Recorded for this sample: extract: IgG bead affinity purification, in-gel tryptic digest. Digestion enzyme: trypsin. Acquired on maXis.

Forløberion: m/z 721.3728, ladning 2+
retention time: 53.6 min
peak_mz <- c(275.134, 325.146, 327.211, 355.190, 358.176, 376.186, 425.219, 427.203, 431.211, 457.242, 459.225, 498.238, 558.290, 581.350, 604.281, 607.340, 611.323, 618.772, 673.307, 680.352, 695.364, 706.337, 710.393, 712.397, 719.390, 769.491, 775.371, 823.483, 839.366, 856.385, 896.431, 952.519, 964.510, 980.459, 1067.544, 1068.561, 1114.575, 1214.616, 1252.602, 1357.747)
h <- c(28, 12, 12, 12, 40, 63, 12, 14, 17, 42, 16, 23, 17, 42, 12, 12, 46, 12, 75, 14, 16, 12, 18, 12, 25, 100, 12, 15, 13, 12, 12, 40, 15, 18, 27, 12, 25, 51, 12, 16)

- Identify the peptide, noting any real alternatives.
  NLFDELVLAHDR 0.99

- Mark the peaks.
  358.176 = b3-NH3+; 376.186 = int. LFD; 427.203 = y3+; 498.238 = y4+; 611.323 = y5+; 710.393 = y6+; 823.483 = y7+; 952.519 = y8+; 1067.544 = y9+; 1214.616 = y10+

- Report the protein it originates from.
  Pentatricopeptide repeat-containing protein At2g15630, mitochondrial (At2g15630, Q9ZQF1), residues 138 to 149; it is shared, with other genes numbering 4.